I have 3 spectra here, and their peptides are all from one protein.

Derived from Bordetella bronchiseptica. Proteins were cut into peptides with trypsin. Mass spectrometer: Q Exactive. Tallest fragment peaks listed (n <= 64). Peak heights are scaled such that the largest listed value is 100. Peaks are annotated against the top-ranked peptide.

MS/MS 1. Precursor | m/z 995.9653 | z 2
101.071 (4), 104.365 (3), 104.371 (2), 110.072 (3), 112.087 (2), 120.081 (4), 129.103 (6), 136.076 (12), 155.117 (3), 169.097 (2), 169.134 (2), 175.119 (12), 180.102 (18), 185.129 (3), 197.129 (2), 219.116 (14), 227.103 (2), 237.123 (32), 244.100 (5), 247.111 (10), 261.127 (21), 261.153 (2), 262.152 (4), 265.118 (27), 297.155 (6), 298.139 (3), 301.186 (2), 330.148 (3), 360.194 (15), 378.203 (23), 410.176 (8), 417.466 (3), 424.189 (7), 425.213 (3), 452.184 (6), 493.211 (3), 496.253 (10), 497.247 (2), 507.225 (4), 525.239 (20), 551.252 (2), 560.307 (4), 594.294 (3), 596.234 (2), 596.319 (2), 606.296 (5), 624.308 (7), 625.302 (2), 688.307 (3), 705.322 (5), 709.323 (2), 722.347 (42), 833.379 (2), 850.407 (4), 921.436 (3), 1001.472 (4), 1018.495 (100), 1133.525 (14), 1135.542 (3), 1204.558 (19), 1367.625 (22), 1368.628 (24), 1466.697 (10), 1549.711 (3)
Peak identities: y9 = 1018.495 | y6 = 722.347 | a2 = 237.123 | b2 = 265.118 | y12 isotope = 1368.628 | b3 = 378.203 | y12 = 1367.625 | internal LM(ox) = 261.127 | b4 = 525.239 | y11 = 1204.558 | b3-H2O = 360.194 | y10 = 1133.525 | Y immonium = 136.076 | y1 = 175.119 | y13 = 1466.697 | b2-H2O = 247.111 | y4 = 496.253 | internal M(ox)VY = 410.176 | b5 = 624.308 | internal YLM(ox) = 424.189 | internal PAQ = 297.155 | y6-NH3 = 705.322 | b5-H2O = 606.296 | y2 = 262.152 | y7 = 850.407 | b4-H2O = 507.225 | b5-CH4SO = 560.307 | y9-NH3 = 1001.472 | Q immonium = 101.071 | y8 = 921.436 | y3 = 425.213 | internal PEA = 298.139 | y7-NH3 = 833.379 | internal PA = 169.097 | a4 = 497.247 | internal PE = 227.103 | R-NH3 immonium = 112.087
Peptide: TYLM(ox)VYADPAQPEAYSR, 0.99

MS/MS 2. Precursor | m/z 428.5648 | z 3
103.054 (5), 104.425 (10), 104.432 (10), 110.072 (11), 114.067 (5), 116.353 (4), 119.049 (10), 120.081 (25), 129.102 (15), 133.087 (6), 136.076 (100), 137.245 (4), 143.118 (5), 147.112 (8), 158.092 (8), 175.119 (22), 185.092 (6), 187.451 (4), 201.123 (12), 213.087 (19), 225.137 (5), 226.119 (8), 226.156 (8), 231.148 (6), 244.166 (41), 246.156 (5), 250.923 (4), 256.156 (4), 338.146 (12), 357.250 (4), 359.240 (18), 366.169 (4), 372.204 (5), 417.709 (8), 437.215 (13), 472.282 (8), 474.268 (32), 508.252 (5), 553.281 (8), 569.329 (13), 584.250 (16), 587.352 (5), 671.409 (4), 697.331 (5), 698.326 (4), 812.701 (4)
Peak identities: y4 = 474.268 | y1 = 175.119 | y3 = 359.240 | b5 = 584.250 | b4 = 437.215 | b3 = 338.146 | H immonium = 110.072 | y1-NH3 = 158.092 | b6 = 697.331 | y5 = 587.352 | y2 = 246.156
Peptide: AEHVM(ox)LIDLAR, 0.99

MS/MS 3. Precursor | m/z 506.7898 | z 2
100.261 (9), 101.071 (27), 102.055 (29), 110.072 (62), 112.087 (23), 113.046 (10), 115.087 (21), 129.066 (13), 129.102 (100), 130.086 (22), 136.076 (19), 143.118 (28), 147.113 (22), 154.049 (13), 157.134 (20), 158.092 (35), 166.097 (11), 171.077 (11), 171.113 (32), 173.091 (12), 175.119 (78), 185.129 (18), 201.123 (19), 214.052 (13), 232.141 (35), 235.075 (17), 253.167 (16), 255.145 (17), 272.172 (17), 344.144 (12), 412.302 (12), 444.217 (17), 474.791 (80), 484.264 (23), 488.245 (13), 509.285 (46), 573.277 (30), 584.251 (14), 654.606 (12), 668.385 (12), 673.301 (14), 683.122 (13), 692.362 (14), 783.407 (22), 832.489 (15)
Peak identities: parent-CH4SO 2+ = 474.791 | y1 = 175.119 | y5-CH4SO = 509.285 | y1-NH3 = 158.092 | b2 = 171.113 | y5 = 573.277 | a2 = 143.118 | R-NH3 immonium = 112.087 | y2 = 272.172 | y2-NH3 = 255.145
Peptide: VALRPGM(ox)PR, 0.95

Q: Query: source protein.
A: Anthranilate synthase component 1 (trpE, A0ABR4RLE2).

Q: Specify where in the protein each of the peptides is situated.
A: VALRPGMPR (110-118), TYLMVYADPAQPEAYSR (175-191), AEHVMLIDLAR (345-355).

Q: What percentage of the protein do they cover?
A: They account for 37 of the protein's 506 residues (7%).